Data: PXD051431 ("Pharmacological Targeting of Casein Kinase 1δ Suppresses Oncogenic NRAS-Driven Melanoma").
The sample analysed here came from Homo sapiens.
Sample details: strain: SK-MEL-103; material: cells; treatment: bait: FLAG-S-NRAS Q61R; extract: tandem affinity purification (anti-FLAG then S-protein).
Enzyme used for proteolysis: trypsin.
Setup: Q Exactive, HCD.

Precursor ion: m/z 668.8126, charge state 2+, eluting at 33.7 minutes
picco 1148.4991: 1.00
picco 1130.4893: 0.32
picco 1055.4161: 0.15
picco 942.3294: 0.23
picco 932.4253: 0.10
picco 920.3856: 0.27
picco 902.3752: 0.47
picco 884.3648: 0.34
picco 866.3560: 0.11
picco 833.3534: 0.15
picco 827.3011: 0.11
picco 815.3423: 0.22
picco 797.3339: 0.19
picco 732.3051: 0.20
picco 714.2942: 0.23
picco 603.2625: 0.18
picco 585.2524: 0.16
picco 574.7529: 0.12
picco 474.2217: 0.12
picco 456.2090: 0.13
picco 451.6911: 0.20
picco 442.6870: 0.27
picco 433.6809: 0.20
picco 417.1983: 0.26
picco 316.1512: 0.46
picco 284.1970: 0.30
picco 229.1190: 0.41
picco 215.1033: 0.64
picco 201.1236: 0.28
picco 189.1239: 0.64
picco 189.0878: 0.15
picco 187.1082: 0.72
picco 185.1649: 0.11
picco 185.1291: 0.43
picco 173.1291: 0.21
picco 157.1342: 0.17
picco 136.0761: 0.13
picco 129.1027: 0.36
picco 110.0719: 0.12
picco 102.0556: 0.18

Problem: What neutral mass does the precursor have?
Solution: The value is 1335.611 Da, the product of (m/z − 1.00728) and 2.

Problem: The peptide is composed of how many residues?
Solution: Residue count: 12.

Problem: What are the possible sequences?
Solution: ESKEEETSIDVA (almost certain)

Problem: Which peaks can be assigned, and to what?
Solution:
b10 1148.4991
DV-CO internal 187.1082
DV internal 215.1033
y2 189.1239
b8-H2O 902.3752
SID internal 316.1512
ID internal 229.1190
b10-H2O 1130.4893
SI internal 201.1236
b8 920.3856
TSID internal 417.1983
b6-H2O 714.2942
b7-H2O 815.3423
SI-CO internal 173.1291
b6 732.3051
b8-H2O 2+ 451.6911
b5 603.2625
a1 102.0556
b5-H2O 585.2524
b7 833.3534
a2 189.0878
b4-H2O 456.2090
b4 474.2217
b10 2+ 574.7529

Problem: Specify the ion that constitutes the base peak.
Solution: mz=1148.4991; ion=b10; description=the first 10 residues (ESKEEETSID), charge 1+